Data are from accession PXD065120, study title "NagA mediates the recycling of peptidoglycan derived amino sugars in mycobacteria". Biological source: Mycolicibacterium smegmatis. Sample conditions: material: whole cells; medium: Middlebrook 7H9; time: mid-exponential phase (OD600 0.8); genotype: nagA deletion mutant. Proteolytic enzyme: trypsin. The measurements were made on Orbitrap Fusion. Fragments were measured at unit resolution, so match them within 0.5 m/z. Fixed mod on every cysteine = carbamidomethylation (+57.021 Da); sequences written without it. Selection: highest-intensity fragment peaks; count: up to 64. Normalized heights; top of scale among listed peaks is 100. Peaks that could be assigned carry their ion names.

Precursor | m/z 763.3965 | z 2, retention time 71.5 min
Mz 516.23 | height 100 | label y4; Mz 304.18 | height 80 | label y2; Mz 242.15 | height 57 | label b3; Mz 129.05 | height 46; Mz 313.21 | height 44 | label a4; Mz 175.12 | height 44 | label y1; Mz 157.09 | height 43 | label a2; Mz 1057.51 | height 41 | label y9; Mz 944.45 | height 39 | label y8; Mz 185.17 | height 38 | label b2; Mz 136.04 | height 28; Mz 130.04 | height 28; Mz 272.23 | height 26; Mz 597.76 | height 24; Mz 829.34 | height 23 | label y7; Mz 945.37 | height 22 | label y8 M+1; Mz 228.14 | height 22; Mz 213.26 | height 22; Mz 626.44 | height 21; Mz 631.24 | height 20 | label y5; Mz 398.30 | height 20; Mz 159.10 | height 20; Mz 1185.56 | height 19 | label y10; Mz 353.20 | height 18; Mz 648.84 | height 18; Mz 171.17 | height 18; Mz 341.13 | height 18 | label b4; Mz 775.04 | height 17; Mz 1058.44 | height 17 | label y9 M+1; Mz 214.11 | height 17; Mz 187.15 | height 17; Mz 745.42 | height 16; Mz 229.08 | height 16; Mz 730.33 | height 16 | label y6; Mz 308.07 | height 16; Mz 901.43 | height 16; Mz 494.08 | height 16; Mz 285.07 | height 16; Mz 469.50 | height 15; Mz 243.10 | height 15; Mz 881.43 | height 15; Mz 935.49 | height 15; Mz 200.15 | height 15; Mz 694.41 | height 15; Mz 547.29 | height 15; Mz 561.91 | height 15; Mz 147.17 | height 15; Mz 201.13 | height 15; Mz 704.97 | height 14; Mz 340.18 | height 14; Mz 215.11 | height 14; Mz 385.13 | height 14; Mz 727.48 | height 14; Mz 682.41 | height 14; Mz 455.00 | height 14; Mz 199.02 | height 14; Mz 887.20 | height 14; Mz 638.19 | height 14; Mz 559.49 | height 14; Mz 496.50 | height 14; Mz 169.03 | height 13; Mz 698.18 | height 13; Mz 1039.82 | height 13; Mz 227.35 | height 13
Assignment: ALGVQIDVVDPDER
Match confidence: 0.99
Chemical formula: C65H108N18O24; Precursor mass error: +0.0 ppm; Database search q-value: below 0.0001; Protein match: NAD kinase (ppnK, I7FN33); Measured neutral mass: 1524.778 Da